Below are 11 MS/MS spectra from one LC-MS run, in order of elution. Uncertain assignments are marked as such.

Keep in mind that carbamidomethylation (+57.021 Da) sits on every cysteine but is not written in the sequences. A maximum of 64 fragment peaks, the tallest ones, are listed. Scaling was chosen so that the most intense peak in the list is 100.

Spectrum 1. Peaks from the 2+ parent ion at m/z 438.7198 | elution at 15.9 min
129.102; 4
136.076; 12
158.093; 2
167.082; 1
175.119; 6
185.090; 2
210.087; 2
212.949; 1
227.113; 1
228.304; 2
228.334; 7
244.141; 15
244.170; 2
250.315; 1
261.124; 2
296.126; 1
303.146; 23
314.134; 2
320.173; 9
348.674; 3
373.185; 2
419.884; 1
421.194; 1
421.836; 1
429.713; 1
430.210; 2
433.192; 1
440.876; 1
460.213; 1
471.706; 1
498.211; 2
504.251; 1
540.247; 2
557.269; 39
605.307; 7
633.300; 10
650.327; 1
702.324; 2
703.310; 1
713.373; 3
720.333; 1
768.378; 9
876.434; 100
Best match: no peptide assigned

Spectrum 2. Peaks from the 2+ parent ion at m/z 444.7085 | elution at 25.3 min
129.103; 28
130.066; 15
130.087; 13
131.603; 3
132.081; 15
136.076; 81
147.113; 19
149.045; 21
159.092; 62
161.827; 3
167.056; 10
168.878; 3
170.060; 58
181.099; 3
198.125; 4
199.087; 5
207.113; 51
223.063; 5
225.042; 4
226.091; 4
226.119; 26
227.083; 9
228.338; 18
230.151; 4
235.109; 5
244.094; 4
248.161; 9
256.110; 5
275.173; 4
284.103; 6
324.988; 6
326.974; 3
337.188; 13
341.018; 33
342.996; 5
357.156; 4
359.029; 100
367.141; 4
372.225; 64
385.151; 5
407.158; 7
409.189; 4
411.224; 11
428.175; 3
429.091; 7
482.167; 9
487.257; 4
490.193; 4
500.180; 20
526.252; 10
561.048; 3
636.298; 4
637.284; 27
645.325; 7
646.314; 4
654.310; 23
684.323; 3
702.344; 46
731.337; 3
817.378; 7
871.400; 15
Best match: no peptide assigned

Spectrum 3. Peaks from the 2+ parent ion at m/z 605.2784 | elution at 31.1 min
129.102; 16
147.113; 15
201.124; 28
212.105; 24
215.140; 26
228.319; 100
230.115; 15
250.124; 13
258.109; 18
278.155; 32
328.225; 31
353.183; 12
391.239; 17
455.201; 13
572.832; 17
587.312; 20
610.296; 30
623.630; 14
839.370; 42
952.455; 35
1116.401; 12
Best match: QELNDGNYTR
Chance of being right: 90%
Backbone bonds with an ion: 3 of 9 | Organism: Kingella kingae
Ions assigned: a2 = 230.115 | b2 = 258.109 | b3-H2O = 353.183 | y5 = 610.296 | y7 = 839.370 | y8 = 952.455

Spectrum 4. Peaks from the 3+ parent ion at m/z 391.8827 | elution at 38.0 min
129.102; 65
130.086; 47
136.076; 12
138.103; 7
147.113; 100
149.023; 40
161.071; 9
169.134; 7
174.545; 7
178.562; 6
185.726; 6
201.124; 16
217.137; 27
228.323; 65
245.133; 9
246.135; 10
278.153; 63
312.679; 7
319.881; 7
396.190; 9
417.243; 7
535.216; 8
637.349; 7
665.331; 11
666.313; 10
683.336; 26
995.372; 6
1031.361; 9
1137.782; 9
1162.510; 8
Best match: unidentified

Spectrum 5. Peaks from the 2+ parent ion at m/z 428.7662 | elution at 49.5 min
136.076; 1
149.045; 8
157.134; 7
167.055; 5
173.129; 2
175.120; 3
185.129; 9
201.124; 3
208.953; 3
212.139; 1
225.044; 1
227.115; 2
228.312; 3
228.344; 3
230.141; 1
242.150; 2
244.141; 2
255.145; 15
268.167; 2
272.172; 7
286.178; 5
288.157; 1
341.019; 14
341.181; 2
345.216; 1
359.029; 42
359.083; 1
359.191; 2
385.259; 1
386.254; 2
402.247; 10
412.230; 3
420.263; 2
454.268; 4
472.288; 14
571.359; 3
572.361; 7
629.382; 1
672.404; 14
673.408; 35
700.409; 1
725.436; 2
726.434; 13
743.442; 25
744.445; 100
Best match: unknown

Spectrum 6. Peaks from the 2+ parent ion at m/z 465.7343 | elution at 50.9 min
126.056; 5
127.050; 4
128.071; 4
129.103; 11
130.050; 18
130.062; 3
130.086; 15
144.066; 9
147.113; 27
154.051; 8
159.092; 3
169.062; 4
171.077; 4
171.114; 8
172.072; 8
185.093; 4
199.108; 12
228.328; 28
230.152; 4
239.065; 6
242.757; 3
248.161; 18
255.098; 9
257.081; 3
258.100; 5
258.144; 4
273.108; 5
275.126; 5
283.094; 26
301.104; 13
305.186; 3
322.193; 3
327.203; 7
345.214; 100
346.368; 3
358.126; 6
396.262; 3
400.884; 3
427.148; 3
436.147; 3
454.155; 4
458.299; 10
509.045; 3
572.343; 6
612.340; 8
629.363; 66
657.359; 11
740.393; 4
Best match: not identified

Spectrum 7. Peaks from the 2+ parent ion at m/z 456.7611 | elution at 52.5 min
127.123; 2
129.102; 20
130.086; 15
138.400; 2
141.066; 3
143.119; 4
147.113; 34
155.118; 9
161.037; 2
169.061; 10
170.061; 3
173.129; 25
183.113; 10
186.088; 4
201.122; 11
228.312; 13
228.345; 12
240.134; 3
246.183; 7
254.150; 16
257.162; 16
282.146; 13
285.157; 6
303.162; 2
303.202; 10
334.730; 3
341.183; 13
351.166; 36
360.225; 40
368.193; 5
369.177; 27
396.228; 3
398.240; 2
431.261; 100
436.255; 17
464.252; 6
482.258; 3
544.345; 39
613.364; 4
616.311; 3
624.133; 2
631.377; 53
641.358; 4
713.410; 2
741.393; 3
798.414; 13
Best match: unknown

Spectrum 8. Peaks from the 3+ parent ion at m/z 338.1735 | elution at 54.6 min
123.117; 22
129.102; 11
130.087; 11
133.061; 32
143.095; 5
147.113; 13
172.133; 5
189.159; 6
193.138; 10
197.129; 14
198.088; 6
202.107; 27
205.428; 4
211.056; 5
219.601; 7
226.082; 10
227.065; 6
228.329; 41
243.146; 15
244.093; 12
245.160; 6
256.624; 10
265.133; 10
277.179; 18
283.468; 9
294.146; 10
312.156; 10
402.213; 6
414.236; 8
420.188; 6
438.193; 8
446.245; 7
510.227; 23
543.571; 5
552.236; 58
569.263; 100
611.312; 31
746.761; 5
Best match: unidentified

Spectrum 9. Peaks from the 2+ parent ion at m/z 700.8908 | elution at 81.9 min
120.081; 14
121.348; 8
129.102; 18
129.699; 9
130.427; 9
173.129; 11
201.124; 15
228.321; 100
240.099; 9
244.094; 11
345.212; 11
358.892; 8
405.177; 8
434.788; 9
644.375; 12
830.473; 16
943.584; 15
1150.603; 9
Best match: SIEQISVEILNR
Chance of being right: 90%
Backbone bonds with an ion: 3 of 11 | Organism: Kingella kingae
Ions assigned: a2 = 173.129 | b2 = 201.124 | y5 = 644.375 | y7 = 830.473

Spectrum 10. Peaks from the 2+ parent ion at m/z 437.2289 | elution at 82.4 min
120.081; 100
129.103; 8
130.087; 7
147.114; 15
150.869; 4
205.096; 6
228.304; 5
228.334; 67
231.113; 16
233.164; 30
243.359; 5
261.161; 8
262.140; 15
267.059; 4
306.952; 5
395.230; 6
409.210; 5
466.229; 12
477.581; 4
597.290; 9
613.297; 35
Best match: unidentified

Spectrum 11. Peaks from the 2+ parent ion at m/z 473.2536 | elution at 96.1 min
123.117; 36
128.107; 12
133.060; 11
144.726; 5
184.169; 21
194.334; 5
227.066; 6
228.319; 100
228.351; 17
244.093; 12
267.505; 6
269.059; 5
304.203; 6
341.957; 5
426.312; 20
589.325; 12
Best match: no peptide assigned

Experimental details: The biological source of the sample is Kingella kingae PYKK081. Pili sheared from plate-grown bacteria, ultracentrifuged and ammonium sulfate precipitated; PreOmics iST in-solution LysC/trypsin digestion; nano UPLC on Orbitrap Exploris 480, data-dependent acquisition; MaxQuant search. Conditions of this sample: strain: KK03; genotype: wild type; material: purified type IV pili; medium: chocolate agar. For digestion, trypsin was used. The data come from Orbitrap Exploris 480.